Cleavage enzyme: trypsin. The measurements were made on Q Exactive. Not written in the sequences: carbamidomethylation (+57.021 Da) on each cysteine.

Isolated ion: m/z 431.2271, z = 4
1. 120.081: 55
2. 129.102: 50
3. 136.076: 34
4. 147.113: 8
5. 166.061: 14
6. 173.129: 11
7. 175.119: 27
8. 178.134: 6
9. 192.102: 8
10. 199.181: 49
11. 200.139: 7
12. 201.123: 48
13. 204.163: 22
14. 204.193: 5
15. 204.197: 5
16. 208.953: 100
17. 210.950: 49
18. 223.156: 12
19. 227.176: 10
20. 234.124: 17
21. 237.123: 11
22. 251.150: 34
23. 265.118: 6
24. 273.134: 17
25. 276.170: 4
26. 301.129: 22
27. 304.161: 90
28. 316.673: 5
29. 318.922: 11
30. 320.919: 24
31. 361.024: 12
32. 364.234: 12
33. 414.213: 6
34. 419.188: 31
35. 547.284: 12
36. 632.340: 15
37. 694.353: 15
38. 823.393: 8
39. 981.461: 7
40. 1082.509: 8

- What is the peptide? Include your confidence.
  LLLHYTGTEFKDER
Confidence: 99%

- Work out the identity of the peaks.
  120.081 = imm. F | 136.076 = imm. Y | 175.119 = y1 | 199.181 = a2 | 227.176 = b2 | 304.161 = y2 | 364.234 = int LLH | 414.213 = int LHY | 419.188 = y3 | 547.284 = y4 | 694.353 = y5 | 823.393 = y6 | 981.461 = y8 | 1082.509 = y9

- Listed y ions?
  y1, y2, y3, y4, y5, y6, y8 and y9.